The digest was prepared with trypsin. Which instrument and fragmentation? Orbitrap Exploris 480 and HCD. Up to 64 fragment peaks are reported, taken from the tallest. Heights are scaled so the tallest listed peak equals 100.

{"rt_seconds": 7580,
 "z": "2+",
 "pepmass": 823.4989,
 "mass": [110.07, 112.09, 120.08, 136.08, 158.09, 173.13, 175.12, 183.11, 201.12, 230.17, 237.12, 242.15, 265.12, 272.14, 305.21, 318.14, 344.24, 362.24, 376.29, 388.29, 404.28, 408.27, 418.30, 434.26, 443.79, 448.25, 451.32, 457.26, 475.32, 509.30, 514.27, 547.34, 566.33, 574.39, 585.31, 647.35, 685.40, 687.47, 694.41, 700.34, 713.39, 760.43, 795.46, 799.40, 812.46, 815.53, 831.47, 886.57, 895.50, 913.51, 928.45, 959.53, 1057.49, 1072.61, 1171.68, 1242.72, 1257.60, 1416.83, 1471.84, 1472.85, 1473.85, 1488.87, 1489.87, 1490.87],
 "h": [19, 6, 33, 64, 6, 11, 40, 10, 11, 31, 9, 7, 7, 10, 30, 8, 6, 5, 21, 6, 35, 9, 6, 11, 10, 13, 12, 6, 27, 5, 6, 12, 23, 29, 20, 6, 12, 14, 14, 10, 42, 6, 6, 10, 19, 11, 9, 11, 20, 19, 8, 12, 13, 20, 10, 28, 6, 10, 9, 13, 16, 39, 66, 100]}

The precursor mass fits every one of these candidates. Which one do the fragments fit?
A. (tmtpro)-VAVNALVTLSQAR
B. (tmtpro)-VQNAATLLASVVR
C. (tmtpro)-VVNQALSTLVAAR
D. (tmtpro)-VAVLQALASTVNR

Which one? D, (tmtpro)-VAVLQALASTVNR. The matched b and y ions number 7 for A, 3 for B, 3 for C and 14 for D.

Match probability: 99%
Explained peaks:
imm R-NH3 112.09
y1-NH3 158.09
y1 175.12
y2-NH3 272.14
cleaved tag 305.21
a1 376.29
b1 404.28
b2 475.32
b3 574.39
y6 647.35
b4 687.47
y7 760.43
b5 815.53
y8 831.47
b6 886.57
y9 959.53
y10 1072.61
y11 1171.68
y12 1242.72